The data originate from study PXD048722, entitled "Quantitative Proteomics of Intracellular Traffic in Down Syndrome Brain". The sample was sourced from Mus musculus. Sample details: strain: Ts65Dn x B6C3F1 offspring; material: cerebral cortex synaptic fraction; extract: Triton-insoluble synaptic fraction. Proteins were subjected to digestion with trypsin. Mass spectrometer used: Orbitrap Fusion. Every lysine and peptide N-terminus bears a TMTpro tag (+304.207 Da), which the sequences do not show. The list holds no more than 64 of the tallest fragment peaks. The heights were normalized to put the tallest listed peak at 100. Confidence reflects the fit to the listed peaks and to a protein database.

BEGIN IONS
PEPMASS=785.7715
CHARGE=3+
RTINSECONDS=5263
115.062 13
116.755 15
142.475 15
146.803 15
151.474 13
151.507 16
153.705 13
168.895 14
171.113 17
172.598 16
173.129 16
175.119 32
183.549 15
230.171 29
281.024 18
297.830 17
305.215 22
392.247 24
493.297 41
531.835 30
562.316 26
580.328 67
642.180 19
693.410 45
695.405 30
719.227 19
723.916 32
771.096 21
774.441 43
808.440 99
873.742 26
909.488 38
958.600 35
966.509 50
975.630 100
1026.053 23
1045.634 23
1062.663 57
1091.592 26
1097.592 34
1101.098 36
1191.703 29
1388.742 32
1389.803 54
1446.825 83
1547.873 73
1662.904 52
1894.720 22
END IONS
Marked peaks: 175.119 is y1 +R, 975.630 is y6, 1062.663 is y7 +S, 531.835 is y7^2+, 1191.703 is y8 +E, 1389.803 is y10 +PT, 695.405 is y10^2+, 1446.825 is y11 +G, 723.916 is y11^2+, 1547.873 is y12 +T, 774.441 is y12^2+, 1662.904 is y13 +D, 392.247 is b1 +S, 493.297 is b2 +T, 580.328 is b3 +S, 693.410 is b4 +I, 808.440 is b5 +D, 909.488 is b6 +T, 966.509 is b7 +G, 958.600 is y6-NH3, 1045.634 is y7-NH3, 562.316 is b3-H2O, 305.215 is whole tag
Peptide: STSIDTGPTESPASLKR
Reliability: very high, 99%
Formula: C88[13C]14H173N23[15N]4O35
Theoretical neutral mass: 2354.2938 Da
Precursor error: -0.5 ppm
Share of listed intensity explained: 68%
Backbone bonds with an ion: 11 of 16
Taxon: Mus musculus
Neutral mass: 2354.293 Da
Stretches of unproven order: P8-T9, P12-K16